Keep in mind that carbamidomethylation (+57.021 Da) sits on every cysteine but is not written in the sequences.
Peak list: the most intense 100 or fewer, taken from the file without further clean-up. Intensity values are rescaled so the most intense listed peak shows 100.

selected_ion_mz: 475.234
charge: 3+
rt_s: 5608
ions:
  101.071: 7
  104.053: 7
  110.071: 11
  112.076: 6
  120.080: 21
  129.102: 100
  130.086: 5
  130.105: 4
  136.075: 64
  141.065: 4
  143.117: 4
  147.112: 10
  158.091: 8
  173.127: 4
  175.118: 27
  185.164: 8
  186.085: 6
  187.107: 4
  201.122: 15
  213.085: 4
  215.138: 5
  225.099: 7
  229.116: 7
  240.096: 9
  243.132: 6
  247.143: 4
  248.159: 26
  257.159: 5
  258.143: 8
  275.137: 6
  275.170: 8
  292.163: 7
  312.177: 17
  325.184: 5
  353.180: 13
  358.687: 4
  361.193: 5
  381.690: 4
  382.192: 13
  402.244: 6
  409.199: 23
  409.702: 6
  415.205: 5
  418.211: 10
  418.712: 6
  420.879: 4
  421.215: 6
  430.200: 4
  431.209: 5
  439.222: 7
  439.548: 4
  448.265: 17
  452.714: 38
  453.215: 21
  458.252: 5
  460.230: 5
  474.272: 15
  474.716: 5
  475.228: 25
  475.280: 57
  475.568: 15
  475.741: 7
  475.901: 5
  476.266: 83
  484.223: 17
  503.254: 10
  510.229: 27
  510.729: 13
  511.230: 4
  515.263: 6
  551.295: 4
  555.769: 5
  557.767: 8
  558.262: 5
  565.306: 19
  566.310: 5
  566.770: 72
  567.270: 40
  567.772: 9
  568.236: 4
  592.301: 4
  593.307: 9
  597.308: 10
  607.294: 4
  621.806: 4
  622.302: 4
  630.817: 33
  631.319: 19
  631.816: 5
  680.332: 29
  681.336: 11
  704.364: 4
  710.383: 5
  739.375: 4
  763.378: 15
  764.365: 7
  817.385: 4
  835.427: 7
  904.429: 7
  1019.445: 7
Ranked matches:
- YKIDSHDYQVR [99%]
Explained intensity: 45%
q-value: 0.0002
Neutral mass: 1422.680 Da
Interpreted peaks:
- y_9++, 566.770
- immonium Y, 136.075
- y_9++ isotope, 567.270
- y_7++, 452.714
- y_10++, 630.817
- y_5, 680.332
- y_1, 175.118
- y_8++, 510.229
- y_6++, 409.199
- y_7++ isotope, 453.215
- y_4, 565.306
- y_10++ isotope, 631.319
- int(ID-CO), 201.122
- y_8++ isotope, 510.729
- immonium H, 110.071
- y_5 isotope, 681.336
- y_9++ 2nd isotope, 567.772
- y_9-H2O++, 557.767
- y_1-NH3, 158.091
- b_2, 292.163
- int(ID), 229.116
- immonium Q, 101.071
- y_8, 1019.445
- int(SH), 225.099
- y_7, 904.429
- b_2-NH3, 275.137
- y_6++ isotope, 409.702
- y_10+++ isotope, 421.215
- y_3, 402.244
- y_4 isotope, 566.310
- y_10++ 2nd isotope, 631.816
- y_2-NH3, 257.159
- y_8++ 2nd isotope, 511.230
- y_6, 817.385
- y_10-NH3++, 622.302
- b_7++, 430.200
- y_10-H2O++, 621.806
- y_10+++, 420.879

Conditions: The digesting enzyme was trypsin. Peptides were fragmented with HCD and the spectra were recorded on Q Exactive.